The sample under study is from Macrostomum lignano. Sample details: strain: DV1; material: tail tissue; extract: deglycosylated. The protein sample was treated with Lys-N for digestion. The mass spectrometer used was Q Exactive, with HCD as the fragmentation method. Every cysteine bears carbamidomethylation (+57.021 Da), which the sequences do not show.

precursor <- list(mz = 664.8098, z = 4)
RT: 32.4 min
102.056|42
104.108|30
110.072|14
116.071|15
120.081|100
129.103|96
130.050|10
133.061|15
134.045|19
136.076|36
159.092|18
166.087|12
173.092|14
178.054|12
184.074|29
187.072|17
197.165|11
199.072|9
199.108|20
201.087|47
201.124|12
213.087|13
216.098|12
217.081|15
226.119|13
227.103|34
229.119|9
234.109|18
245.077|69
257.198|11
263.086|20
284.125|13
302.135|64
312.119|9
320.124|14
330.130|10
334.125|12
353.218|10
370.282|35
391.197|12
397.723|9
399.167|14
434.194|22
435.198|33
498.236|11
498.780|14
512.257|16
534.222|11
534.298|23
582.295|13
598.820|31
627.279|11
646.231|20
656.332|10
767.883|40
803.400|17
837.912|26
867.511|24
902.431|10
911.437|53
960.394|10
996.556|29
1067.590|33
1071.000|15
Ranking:
1. KRTDRHPPCTLGDASEFGDVDPEG, highly likely, 90%
Modifications: only the fixed ones | Formula: C110H170N34O41S | Calculated mass: 2655.1983 Da | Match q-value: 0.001
Peak annotations:
102.056|42 (imm E)
104.108|30 (unknown)
110.072|14 (imm H)
116.071|15 (unknown)
120.081|100 (imm F)
129.103|96 (unknown)
130.050|10 (unknown)
133.061|15 (unknown)
134.045|19 (unknown)
136.076|36 (unknown)
159.092|18 (unknown)
166.087|12 (unknown)
173.092|14 (unknown)
178.054|12 (unknown)
184.074|29 (unknown)
187.072|17 (y2-H2O)
197.165|11 (unknown)
199.072|9 (unknown)
199.108|20 (unknown)
201.087|47 (unknown)
201.124|12 (unknown)
213.087|13 (unknown)
216.098|12 (unknown)
217.081|15 (unknown)
226.119|13 (unknown)
227.103|34 (unknown)
229.119|9 (unknown)
234.109|18 (unknown)
245.077|69 (unknown)
257.198|11 (unknown)
263.086|20 (unknown)
284.125|13 (y3-H2O)
302.135|64 (y3)
312.119|9 (unknown)
320.124|14 (internal FGD)
330.130|10 (internal DVD)
334.125|12 (unknown)
353.218|10 (unknown)
370.282|35 (unknown)
391.197|12 (unknown)
397.723|9 (b6^2+)
399.167|14 (unknown)
434.194|22 (unknown)
435.198|33 (unknown)
498.236|11 (unknown)
498.780|14 (unknown)
512.257|16 (b13^3+)
534.222|11 (unknown)
534.298|23 (unknown)
582.295|13 (unknown)
598.820|31 (unknown)
627.279|11 (unknown)
646.231|20 (unknown)
656.332|10 (unknown)
767.883|40 (b13^2+)
803.400|17 (b14^2+)
837.912|26 (b15-H2O^2+)
867.511|24 (unknown)
902.431|10 (b16-H2O^2+)
911.437|53 (b16^2+)
960.394|10 (unknown)
996.556|29 (unknown)
1067.590|33 (unknown)
1071.000|15 (b19^2+)